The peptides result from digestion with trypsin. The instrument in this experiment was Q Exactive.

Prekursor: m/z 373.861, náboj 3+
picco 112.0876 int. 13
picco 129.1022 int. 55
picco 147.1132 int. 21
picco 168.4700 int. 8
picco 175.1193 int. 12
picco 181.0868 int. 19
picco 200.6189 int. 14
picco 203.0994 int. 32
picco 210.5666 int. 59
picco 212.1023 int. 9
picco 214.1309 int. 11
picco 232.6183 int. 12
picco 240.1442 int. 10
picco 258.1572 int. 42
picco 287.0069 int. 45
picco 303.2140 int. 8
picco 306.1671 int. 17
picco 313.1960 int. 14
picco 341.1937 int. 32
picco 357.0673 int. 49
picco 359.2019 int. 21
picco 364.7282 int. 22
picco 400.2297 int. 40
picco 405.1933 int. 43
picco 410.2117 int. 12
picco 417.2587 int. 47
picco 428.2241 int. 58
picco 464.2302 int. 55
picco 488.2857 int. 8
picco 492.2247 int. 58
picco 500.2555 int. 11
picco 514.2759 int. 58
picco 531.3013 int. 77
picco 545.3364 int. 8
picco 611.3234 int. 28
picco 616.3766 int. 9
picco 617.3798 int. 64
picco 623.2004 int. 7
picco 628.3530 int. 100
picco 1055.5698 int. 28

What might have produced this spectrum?
  RTM(ox)SPNNRK	0.99

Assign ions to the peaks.
R-NH3 immonium 112.0876
y1-H2O 129.1022
y1 147.1132
y3-NH3^2+ 200.6189
b3^2+ 203.0994
PN internal 212.1023
b2-H2O 240.1442
b2 258.1572
y2 303.2140
y5-NH3^2+ 306.1671
b3-CH4SO 341.1937
y3-NH3 400.2297
b3 405.1933
y3 417.2587
b4-CH4SO 428.2241
a4 464.2302
b4 492.2247
y4-NH3 514.2759
y4 531.3013
y5-NH3 611.3234
y5 628.3530

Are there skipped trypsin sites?
Missed sites: 2, after R1 and R8.

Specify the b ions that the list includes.
b2, b3 and b4.

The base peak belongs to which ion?
m/z 628.3530 corresponds to y5, i.e. the last 5 residues (PNNRK), charge 1+.